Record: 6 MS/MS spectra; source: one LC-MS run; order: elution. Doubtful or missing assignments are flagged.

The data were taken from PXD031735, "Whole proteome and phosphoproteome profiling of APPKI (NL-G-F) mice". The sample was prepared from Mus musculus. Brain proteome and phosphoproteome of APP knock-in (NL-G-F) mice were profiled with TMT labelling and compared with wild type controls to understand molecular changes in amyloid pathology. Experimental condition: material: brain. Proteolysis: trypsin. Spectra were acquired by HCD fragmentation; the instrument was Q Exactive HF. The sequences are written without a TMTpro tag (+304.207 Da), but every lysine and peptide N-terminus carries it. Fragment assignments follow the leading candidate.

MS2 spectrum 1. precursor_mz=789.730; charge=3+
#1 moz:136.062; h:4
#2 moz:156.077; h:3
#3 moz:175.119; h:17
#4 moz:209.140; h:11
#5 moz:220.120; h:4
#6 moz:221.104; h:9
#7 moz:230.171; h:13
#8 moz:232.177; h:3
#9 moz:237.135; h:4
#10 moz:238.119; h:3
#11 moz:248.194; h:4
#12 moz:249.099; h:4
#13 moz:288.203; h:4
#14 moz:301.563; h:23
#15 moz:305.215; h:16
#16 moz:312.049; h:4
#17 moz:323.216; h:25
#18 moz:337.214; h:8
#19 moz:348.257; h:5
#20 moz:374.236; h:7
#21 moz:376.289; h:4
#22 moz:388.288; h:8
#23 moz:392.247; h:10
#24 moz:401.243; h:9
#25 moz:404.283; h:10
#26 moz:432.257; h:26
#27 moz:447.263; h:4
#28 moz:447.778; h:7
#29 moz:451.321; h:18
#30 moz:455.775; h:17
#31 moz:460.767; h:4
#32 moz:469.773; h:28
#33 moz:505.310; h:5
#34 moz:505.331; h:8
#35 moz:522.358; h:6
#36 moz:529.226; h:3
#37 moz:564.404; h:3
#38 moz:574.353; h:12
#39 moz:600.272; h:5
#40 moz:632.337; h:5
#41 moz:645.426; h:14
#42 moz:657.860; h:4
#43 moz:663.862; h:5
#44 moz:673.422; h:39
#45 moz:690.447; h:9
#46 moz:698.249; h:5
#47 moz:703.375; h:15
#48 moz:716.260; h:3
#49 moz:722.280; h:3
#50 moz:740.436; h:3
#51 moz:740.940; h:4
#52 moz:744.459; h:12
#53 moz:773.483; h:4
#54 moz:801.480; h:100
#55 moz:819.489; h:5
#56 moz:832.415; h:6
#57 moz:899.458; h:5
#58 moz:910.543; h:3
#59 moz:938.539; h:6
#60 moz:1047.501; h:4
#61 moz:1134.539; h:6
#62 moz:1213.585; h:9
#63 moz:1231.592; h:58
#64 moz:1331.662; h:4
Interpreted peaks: 175.12 is y1+; 288.20 is y2+; 432.26 is y4+; 632.34 is y6+; 703.38 is y7+; 832.42 is y8+; 1047.50 is y10+; 1134.54 is y11+; 1231.59 is y12+; 392.25 is b1+; 505.33 is b2+; 899.46 is b5+; 1213.59 is y12-H2O+; 574.35 is b3-H3PO4+; 673.42 is b4-H3PO4+; 801.48 is b5-H3PO4+; 938.54 is b6-H3PO4+; 469.77 is b6-H3PO4++; 209.14 is int HV-CO; 237.14 is int HV; 529.23 is int PSSQE; 305.22 is intact tag
Candidate: SLS[+79.9663]VQHVPSSQEAAEGSIR selected as M+1
Probability: 99%
Formula: C90[13C]7H162N27[15N]2O37P | Cleavages seen: 12 of 18 | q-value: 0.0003

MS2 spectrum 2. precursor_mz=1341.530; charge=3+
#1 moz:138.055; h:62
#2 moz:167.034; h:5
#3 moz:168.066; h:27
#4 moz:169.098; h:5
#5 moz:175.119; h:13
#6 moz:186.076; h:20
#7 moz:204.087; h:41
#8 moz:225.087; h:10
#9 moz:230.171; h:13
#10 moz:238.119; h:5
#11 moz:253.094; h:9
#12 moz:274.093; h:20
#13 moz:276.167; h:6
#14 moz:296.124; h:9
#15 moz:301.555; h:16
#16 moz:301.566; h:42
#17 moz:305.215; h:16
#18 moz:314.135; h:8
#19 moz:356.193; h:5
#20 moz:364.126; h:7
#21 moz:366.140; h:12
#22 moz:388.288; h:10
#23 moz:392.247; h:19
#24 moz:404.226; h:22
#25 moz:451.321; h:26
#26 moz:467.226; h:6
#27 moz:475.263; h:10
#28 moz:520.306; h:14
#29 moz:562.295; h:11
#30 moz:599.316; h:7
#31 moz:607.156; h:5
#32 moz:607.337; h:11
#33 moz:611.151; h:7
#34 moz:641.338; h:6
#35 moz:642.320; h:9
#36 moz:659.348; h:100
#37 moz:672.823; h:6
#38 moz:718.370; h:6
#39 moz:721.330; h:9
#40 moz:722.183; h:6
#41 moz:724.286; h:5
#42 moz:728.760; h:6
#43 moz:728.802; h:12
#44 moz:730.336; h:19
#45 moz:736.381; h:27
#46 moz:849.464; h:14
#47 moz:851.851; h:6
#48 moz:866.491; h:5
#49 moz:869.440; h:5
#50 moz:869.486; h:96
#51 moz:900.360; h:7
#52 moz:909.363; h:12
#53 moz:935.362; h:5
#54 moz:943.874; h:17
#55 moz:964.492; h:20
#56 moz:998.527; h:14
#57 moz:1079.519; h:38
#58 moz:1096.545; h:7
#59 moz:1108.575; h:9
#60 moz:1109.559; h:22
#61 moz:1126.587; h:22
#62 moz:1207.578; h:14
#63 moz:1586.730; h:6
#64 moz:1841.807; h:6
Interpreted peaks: 175.12 is y1+; 276.17 is y2+; 404.23 is y4+; 475.26 is y5+; 562.30 is y6+; 659.35 is y7+; 869.49 is y9+; 998.53 is y10+; 1126.59 is y11+; 1586.73 is y15+; 392.25 is b1+; 520.31 is b2+; 607.34 is b3+; 736.38 is b4+; 849.46 is b5+; 964.49 is b6+; 1079.52 is b7+; 1207.58 is b8+; 672.82 is b9++; 730.34 is b10++; 851.85 is b11++; 909.36 is b12++; 641.34 is y7-H2O+; 642.32 is y7-NH3+; 1108.58 is y11-H2O+; 1109.56 is y11-NH3+; 1841.81 is y18-H3PO4+; 718.37 is b4-H2O+; 721.33 is b10-H2O++; 900.36 is b12-H2O++; 943.87 is b13-H3PO4++; 253.09 is int HD; 611.15 is int HDY[+79.9663]D; 305.22 is intact tag
Candidate: SQSELDDQHDY[+79.9663]DS[+79.9663]VAS[+79.9663]DEDTDQEPLPSAGATR
Probability: 95%
Formula: C148[13C]7H240N41[15N]2O76P3 | Cleavages seen: 22 of 31 | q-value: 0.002

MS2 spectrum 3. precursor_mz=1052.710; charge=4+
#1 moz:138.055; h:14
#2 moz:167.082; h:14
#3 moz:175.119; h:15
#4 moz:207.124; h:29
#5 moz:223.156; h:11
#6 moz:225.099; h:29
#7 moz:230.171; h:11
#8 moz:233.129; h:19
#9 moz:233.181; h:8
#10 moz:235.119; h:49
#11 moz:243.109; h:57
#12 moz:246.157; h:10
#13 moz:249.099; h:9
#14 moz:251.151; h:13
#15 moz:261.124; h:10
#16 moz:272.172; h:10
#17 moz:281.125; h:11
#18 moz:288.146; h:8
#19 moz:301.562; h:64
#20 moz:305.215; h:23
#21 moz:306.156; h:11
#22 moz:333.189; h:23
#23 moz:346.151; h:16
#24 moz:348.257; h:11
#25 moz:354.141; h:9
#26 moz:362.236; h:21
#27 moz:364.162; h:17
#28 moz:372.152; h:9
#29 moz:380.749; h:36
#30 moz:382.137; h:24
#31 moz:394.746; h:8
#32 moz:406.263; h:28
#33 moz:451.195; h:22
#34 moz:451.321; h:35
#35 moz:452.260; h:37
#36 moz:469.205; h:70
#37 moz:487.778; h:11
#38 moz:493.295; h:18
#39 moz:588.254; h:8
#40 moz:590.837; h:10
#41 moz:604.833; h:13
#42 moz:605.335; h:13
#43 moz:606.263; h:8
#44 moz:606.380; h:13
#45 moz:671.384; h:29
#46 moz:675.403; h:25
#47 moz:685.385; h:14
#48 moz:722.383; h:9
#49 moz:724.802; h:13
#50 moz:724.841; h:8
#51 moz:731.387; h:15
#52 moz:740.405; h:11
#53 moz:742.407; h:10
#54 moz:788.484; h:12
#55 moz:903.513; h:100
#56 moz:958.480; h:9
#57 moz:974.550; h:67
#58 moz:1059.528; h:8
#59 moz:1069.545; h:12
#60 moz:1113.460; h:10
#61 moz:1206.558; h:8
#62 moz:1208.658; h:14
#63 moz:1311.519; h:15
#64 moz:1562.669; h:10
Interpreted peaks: 243.11 is y2+; 372.15 is y3+; 469.21 is y4+; 606.26 is y5+; 1113.46 is y9+; 406.26 is b1+; 493.30 is b2+; 606.38 is b3+; 225.10 is y2-H2O+; 354.14 is y3-H2O+; 451.20 is y4-H2O+; 588.25 is y5-H2O+; 1311.52 is y11-CH4SO+; 675.40 is b4-H3PO4+; 788.48 is b5-H3PO4+; 903.51 is b6-H3PO4+; 974.55 is b7-H3PO4+; 1208.66 is b9-H3PO4+; 604.83 is b9-H3PO4++; 306.16 is int APH; 346.15 is int HPE-H2O; 364.16 is int HPE; 305.22 is intact tag; 605.34 is b9-H3PO4++ 13C
Candidate: TSLS[+79.9663]LDAPHPSS[+79.9663]PNSDNVGQLHIM[+15.9949]DYNETHPEHS selected as M+1
Probability: 50%
Also possible: TSLS[+79.9663]LDAPHPSSPNS[+79.9663]DNVGQLHIM[+15.9949]DYNETHPEHS selected as M+1 (20%); TSLS[+79.9663]LDAPHPS[+79.9663]SPNSDNVGQLHIM[+15.9949]DYNETHPEHS selected as M+1 (15%)
Same sequence; the site is what is uncertain.

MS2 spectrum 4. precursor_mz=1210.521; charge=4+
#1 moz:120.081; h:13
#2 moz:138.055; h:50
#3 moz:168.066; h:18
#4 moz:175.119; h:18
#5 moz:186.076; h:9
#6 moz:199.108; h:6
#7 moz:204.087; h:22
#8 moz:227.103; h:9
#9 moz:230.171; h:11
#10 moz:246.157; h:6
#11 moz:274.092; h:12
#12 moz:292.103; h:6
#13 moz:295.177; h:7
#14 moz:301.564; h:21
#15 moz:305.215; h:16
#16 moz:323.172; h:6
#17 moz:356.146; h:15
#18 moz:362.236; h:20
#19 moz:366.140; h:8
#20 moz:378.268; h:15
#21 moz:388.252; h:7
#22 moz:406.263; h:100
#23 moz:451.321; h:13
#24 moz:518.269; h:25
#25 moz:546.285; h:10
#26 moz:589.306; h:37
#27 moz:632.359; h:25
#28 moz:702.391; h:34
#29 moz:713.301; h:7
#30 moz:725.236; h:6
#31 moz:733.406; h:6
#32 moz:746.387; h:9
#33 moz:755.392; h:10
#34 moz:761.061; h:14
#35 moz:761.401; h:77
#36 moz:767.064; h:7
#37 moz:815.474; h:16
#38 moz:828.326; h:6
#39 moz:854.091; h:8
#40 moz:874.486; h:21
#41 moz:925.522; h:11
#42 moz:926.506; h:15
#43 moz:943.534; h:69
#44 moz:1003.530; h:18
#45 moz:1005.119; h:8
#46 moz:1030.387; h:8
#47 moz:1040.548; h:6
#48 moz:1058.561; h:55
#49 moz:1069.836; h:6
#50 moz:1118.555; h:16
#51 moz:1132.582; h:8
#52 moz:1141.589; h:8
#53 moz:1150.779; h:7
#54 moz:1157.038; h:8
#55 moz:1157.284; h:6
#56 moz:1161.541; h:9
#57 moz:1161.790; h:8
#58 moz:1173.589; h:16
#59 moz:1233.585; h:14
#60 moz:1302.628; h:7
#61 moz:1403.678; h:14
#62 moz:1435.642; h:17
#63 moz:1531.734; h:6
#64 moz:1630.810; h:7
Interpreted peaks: 175.12 is y1+; 246.16 is y2+; 518.27 is y5+; 589.31 is y6+; 702.39 is y7+; 815.47 is y8+; 943.53 is y9+; 1058.56 is y10+; 1173.59 is y11+; 1302.63 is y12+; 1403.68 is y13+; 1531.73 is y14+; 1630.81 is y15+; 406.26 is b1+; 632.36 is b3+; 761.40 is b4+; 874.49 is b5+; 1003.53 is b6+; 1118.56 is b7+; 1233.59 is b8+; 1435.64 is b10+; 925.52 is y9-H2O+; 926.51 is y9-NH3+; 1040.55 is y10-H2O+; 378.27 is a1+; 733.41 is a4+; 199.11 is int PE-CO; 227.10 is int PE; 356.15 is int PEE; 713.30 is int PEELED; 120.08 is Imm-F; 305.22 is intact tag
Candidate: TPEELEDDSDFEQEDYDVRS[+79.9663]RTS[+79.9663]VQTEDDQLIAGQSAR selected as M+1
Probability: 15%
Also possible: TPEELEDDSDFEQEDY[+79.9663]DVRS[+79.9663]RTSVQTEDDQLIAGQSAR selected as M+1 (15%); TPEELEDDSDFEQEDY[+79.9663]DVRSRTS[+79.9663]VQTEDDQLIAGQSAR selected as M+1 (10%); TPEELEDDSDFEQ[+0.9840]EDYDVRS[+79.9663]RT[+79.9663]SVQTEDDQLIAGQSAR (10%)

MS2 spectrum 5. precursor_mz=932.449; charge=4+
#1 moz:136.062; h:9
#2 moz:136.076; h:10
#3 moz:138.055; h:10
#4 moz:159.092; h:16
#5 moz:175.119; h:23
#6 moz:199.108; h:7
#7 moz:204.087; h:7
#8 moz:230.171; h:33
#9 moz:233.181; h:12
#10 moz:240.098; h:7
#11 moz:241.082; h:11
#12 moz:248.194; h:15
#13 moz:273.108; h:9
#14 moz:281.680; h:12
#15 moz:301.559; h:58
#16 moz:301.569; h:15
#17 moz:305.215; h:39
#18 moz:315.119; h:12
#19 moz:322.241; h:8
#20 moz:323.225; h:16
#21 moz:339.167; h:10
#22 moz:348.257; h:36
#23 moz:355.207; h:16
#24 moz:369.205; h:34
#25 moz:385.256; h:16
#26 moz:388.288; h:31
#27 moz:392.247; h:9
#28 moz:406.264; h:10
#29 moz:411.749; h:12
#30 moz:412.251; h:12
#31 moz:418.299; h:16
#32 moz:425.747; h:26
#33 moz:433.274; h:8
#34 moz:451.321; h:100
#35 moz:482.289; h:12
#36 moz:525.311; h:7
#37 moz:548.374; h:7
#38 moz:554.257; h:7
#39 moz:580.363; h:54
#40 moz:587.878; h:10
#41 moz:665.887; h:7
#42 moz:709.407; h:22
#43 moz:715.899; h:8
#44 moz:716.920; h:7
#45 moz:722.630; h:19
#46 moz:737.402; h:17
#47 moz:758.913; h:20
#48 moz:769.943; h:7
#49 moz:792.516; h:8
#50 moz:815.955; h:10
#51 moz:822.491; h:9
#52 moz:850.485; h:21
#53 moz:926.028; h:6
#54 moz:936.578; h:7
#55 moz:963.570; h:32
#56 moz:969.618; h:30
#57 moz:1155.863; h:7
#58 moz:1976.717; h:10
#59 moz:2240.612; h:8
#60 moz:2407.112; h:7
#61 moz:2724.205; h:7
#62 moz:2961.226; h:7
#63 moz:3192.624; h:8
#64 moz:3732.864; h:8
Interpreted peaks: 451.32 is y1+; 580.36 is y2+; 709.41 is y3+; 355.21 is y3++; 406.26 is b1+; 737.40 is b4+; 369.21 is b4++; 850.49 is b5+; 425.75 is b5++; 963.57 is b6+; 482.29 is b6++; 281.68 is y2-H2O++; 525.31 is b2-H2O+; 758.91 is b12-H3PO4++; 822.49 is a5+; 159.09 is Imm-W; 305.22 is intact tag
Candidate: THGHLIPTGTQS[+79.9663]LWVGNSDEDEEQEEK selected as M+2
Probability: 45%
Also possible: THGHLIPTGT[+79.9663]QSLWVGNSDEDEEQEEK selected as M+2 (20%); THGHLIPT[+79.9663]GTQSLWVGNSDEDEEQEEK selected as M+2 (20%)
Same sequence; the site is what is uncertain.

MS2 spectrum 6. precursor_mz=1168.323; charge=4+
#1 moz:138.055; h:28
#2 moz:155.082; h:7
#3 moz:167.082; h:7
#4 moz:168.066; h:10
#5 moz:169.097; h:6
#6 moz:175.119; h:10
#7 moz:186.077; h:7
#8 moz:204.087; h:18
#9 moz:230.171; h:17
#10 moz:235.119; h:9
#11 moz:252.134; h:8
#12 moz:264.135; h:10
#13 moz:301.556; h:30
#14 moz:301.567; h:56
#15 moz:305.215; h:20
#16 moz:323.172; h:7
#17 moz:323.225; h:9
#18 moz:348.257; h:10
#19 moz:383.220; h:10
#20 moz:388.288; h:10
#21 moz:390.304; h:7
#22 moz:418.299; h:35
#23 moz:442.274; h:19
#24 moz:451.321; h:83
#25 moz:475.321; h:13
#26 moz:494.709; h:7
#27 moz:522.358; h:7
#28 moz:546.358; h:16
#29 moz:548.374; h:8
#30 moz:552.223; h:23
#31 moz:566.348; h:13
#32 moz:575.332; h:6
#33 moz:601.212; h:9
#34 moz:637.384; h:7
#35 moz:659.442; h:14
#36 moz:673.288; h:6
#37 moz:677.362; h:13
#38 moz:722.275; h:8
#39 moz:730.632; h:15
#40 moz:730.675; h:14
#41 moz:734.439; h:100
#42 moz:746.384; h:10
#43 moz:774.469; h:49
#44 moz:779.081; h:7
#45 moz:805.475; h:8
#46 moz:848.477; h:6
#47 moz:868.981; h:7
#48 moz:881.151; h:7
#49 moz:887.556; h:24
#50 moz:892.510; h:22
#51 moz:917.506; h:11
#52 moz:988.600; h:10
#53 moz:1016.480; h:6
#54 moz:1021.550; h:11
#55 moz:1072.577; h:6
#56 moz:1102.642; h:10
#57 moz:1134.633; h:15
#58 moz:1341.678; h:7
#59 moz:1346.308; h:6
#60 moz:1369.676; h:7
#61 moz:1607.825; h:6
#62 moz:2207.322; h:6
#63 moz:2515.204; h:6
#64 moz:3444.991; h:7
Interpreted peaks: 451.32 is y1+; 566.35 is y2+; 637.38 is y3+; 734.44 is y4+; 805.48 is y5+; 892.51 is y6+; 1021.55 is y7+; 1134.63 is y8+; 868.98 is y14++; 917.51 is y15++; 418.30 is b1+; 475.32 is b2+; 546.36 is b3+; 659.44 is b4+; 774.47 is b5+; 887.56 is b6+; 988.60 is b7+; 1102.64 is b8+; 1607.83 is b14-NH3+; 390.30 is a1+; 169.10 is int PA; 235.12 is int PH; 305.22 is intact tag
Candidate: IGALDLTNSSSSSSPTTTTHS[+79.9663]PAAS[+79.9663]PPPHTAVLESAPADK selected as M+1
Probability: 10%
Also possible: IGALDLTNSSSSSS[+79.9663]PTTTTHS[+79.9663]PAASPPPHTAVLESAPADK selected as M+1 (5%); IGALDLTNSSSSSS[+79.9663]PTTTTHSPAAS[+79.9663]PPPHTAVLESAPADK selected as M+1 (5%)
Same sequence; the site is what is uncertain.